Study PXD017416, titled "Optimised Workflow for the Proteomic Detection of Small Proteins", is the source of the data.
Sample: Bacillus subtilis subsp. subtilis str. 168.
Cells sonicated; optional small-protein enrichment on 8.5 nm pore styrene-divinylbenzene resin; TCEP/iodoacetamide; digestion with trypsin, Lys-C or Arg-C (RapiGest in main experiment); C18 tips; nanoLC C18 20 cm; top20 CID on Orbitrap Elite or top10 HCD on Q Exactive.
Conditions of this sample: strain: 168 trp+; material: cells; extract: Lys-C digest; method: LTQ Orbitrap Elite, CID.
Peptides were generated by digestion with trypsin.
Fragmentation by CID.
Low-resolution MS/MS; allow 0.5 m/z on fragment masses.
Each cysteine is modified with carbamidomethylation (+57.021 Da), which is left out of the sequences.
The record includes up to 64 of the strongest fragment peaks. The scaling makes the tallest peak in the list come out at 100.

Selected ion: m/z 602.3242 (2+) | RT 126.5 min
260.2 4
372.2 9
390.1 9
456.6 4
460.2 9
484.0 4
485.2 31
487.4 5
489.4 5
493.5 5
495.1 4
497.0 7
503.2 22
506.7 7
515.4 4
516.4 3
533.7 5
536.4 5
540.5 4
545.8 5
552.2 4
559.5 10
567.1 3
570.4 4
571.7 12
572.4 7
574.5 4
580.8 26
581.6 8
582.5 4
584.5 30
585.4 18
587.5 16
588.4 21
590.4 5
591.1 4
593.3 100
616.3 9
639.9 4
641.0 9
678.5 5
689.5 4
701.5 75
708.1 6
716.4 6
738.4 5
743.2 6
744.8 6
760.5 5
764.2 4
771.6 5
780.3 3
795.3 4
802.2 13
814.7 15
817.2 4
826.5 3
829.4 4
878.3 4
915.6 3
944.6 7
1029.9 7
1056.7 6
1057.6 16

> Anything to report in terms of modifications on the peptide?
Yes, record carbamylation on the N-terminus.

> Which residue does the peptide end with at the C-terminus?
K (lysine).

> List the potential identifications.
[Carbamyl]-MNTLIQEAIK [probable, 90%]

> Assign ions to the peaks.
y2 (260.2), y4 (460.2), y5 (588.4), y6 (701.5), y7 (814.7), y8 (915.6), b3 (390.1), b4 (503.2), b5 (616.3), b8 (944.6), b9 (1057.6), y5-H2O (570.4), b3-H2O (372.2), b4-H2O (485.2), parent-H2O 2+ (593.3)

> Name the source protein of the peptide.
TPR repeat-containing protein YpiA (ypiA, P54389), residues 1 to 10.